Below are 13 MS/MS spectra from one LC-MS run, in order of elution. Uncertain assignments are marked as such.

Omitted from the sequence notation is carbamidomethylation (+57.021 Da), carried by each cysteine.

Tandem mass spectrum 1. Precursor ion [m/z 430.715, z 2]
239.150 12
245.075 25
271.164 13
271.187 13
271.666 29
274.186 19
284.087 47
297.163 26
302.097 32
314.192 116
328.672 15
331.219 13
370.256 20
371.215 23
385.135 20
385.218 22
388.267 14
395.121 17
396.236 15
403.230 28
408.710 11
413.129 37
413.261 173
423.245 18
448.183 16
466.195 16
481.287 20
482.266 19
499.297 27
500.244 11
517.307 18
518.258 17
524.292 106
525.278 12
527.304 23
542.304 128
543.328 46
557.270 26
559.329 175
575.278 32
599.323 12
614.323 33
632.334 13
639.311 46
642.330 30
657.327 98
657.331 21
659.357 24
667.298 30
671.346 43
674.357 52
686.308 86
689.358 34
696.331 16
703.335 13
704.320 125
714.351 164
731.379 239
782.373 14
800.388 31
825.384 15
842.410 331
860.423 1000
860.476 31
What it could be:
1. EGDEVRR | probable
Ion assignments:
239.150 12 [?]
245.075 25 [?]
271.164 13 [y4-H2O^2]
271.187 13 [?]
271.666 29 [?]
274.186 19 [?]
284.087 47 [b3-H2O]
297.163 26 [?]
302.097 32 [b3]
314.192 116 [y2-NH3]
328.672 15 [y5-H2O^2]
331.219 13 [y2]
370.256 20 [?]
371.215 23 [?]
385.135 20 [?]
385.218 22 [int EVR]
388.267 14 [?]
395.121 17 [?]
396.236 15 [?]
403.230 28 [?]
408.710 11 [?]
413.129 37 [b4-H2O]
413.261 173 [y3-NH3]
423.245 18 [?]
448.183 16 [?]
466.195 16 [?]
481.287 20 [?]
482.266 19 [?]
499.297 27 [?]
500.244 11 [int DEVR]
517.307 18 [?]
518.258 17 [?]
524.292 106 [?]
525.278 12 [?]
527.304 23 [?]
542.304 128 [y4-NH3]
543.328 46 [?]
557.270 26 [?]
559.329 175 [y4]
575.278 32 [?]
599.323 12 [?]
614.323 33 [?]
632.334 13 [?]
639.311 46 [?]
642.330 30 [?]
657.327 98 [?]
657.331 21 [y5-NH3]
659.357 24 [?]
667.298 30 [?]
671.346 43 [?]
674.357 52 [y5]
686.308 86 [b6]
689.358 34 [?]
696.331 16 [?]
703.335 13 [?]
704.320 125 [?]
714.351 164 [y6-NH3]
731.379 239 [y6]
782.373 14 [?]
800.388 31 [?]
825.384 15 [?]
842.410 331 [?]
860.423 1000 [precursor]
860.476 31 [?]

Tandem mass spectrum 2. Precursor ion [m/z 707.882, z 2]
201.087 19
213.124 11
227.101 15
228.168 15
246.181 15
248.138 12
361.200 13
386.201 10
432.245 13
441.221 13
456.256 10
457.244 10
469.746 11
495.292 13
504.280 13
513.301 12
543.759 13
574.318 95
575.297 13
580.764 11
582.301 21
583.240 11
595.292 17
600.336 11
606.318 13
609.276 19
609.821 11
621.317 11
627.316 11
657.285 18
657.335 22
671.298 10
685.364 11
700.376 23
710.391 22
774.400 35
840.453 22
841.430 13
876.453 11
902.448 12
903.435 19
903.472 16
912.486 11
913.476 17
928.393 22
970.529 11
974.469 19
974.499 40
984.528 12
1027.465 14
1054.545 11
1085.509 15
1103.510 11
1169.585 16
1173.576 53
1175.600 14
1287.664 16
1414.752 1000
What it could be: no peptide assigned

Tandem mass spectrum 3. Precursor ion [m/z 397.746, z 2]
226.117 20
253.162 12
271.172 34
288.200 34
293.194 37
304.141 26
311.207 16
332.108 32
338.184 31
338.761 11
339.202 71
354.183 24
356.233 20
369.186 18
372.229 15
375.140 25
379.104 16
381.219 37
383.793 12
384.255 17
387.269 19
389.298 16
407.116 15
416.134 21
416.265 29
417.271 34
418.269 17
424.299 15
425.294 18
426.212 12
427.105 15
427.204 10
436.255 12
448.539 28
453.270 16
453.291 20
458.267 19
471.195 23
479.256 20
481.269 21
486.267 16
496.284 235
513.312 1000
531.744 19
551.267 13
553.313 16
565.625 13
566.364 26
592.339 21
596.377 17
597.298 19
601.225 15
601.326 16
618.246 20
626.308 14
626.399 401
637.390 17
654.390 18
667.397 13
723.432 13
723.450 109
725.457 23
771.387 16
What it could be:
1. APLPQLR | favoured
Ion assignments:
226.117 20 [int PQ]
253.162 12 [?]
271.172 34 [y2-NH3]
288.200 34 [y2]
293.194 37 [?]
304.141 26 [?]
311.207 16 [?]
332.108 32 [?]
338.184 31 [?]
338.761 11 [?]
339.202 71 [int LPQ]
354.183 24 [?]
356.233 20 [?]
369.186 18 [?]
372.229 15 [?]
375.140 25 [?]
379.104 16 [?]
381.219 37 [?]
383.793 12 [?]
384.255 17 [?]
387.269 19 [?]
389.298 16 [?]
407.116 15 [?]
416.134 21 [?]
416.265 29 [y3]
417.271 34 [?]
418.269 17 [?]
424.299 15 [?]
425.294 18 [?]
426.212 12 [?]
427.105 15 [?]
427.204 10 [?]
436.255 12 [int PLPQ]
448.539 28 [?]
453.270 16 [?]
453.291 20 [?]
458.267 19 [?]
471.195 23 [?]
479.256 20 [?]
481.269 21 [?]
486.267 16 [?]
496.284 235 [y4-NH3]
513.312 1000 [y4]
531.744 19 [?]
551.267 13 [?]
553.313 16 [?]
565.625 13 [?]
566.364 26 [?]
592.339 21 [?]
596.377 17 [?]
597.298 19 [?]
601.225 15 [?]
601.326 16 [?]
618.246 20 [?]
626.308 14 [?]
626.399 401 [y5]
637.390 17 [?]
654.390 18 [?]
667.397 13 [?]
723.432 13 [?]
723.450 109 [y6]
725.457 23 [?]
771.387 16 [?]

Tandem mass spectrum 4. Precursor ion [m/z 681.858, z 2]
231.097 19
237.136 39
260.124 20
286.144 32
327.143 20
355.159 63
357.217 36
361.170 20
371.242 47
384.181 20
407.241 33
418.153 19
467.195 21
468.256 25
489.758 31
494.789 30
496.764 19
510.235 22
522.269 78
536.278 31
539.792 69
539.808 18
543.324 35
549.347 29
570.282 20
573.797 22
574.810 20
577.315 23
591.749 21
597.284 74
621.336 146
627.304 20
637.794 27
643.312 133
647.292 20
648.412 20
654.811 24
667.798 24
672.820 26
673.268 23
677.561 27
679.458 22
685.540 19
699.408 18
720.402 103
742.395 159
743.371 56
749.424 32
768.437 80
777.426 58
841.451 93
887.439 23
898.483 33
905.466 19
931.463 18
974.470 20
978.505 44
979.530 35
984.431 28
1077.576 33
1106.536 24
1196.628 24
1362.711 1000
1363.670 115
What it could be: none found

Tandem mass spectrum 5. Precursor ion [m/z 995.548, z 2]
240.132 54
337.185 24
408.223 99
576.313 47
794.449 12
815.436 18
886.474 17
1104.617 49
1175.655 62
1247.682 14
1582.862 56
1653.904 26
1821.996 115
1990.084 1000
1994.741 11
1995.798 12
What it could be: no peptide assigned

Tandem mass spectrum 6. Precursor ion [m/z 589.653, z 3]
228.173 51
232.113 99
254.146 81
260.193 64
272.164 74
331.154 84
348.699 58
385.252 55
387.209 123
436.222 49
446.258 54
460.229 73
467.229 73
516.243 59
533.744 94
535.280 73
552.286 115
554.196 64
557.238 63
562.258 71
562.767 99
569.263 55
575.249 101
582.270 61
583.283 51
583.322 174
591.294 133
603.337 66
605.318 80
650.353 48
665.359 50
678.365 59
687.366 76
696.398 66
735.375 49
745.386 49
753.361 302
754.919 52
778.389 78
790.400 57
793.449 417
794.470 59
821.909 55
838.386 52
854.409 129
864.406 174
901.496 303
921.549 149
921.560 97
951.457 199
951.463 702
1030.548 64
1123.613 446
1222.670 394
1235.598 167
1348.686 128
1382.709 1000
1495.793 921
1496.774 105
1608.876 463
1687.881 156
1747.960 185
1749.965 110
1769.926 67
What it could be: not identified

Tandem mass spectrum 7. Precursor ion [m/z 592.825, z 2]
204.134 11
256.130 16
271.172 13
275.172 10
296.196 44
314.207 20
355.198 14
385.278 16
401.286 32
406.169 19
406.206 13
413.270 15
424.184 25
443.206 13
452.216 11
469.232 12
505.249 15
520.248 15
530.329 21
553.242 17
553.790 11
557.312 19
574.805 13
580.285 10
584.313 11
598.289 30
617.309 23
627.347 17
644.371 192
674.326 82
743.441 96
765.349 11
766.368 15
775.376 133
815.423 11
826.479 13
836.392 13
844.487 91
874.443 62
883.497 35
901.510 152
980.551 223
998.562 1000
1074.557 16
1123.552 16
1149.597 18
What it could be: none found
Several fragments fit a peptide of similar m/z: ANPGTVNELLR, charge 2, m/z 592.32; its peaks: 401.286 y3, 530.329 y4, 644.371 y5, 743.441 y6, 844.487 y7, 901.510 y8, 998.562 y9

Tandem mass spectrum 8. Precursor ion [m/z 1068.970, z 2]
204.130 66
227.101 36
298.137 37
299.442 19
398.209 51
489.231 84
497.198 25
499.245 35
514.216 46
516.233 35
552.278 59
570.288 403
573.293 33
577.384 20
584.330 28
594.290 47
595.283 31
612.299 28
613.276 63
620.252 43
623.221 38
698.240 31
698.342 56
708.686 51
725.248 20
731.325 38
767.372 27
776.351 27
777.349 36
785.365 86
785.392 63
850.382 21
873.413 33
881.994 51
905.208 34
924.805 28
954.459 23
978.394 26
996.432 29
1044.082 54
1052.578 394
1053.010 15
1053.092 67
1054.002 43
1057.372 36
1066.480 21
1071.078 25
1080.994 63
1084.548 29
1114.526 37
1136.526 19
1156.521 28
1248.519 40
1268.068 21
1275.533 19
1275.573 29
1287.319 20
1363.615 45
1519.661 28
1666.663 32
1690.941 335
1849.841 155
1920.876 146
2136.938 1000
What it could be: unknown

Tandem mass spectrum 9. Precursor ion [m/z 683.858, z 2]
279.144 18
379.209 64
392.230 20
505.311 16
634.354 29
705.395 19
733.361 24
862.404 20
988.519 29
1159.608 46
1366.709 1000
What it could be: unidentified

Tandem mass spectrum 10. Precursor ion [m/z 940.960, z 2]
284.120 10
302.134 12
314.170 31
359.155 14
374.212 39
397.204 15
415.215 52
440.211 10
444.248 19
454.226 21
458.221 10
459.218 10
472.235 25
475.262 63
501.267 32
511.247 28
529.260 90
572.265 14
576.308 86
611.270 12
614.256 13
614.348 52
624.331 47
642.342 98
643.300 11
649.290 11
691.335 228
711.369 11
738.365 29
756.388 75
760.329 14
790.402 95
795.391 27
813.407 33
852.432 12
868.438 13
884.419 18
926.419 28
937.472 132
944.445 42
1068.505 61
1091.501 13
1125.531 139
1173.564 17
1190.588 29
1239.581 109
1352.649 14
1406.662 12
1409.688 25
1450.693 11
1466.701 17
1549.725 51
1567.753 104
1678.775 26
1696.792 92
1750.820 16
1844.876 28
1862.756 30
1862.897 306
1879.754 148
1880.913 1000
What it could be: no reliable match

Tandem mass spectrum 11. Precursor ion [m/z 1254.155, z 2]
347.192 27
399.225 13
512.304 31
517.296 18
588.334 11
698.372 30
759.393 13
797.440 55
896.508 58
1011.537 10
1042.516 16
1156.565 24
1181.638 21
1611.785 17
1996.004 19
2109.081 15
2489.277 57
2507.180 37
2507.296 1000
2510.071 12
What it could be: unidentified

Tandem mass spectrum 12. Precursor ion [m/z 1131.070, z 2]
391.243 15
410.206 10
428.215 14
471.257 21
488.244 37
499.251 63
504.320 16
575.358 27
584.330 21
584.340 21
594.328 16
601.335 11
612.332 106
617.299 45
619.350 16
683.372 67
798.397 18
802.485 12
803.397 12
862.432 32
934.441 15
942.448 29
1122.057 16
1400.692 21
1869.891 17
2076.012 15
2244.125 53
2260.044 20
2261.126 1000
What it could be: no peptide assigned
Several fragments fit a peptide of similar m/z: ALGGEAIANGSSVTDDAGVALMIK, charge 2, m/z 1130.58; its peaks: 428.215 b5, 499.251 b6, 504.320 y4, 575.358 y5, 612.332 b7, 683.372 b8, 802.485 y8

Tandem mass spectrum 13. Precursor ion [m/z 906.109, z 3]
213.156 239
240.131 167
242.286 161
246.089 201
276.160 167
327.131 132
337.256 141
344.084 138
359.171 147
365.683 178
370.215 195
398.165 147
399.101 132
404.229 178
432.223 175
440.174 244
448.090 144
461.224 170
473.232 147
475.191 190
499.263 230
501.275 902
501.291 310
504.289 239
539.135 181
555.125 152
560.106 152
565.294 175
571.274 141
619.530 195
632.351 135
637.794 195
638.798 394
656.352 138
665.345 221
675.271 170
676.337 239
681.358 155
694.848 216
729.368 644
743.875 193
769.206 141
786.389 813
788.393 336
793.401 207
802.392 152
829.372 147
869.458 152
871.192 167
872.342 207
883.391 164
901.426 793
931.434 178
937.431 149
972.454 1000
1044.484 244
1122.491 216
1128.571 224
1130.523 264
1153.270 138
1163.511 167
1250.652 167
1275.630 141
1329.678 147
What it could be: unassigned

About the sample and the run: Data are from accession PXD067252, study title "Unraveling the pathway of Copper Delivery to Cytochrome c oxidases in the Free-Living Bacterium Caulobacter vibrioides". Derived from Caulobacter vibrioides NA1000. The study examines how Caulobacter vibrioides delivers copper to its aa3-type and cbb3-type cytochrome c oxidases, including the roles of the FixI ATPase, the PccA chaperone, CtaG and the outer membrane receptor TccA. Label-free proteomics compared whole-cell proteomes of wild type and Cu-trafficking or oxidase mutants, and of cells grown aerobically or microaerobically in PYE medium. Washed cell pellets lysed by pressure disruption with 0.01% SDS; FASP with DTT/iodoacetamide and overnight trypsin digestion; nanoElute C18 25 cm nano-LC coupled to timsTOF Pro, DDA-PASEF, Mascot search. The sample: strain: NA1000; material: whole cells. Digestion protease: trypsin. Tandem mass spectra were obtained on timsTOF Pro.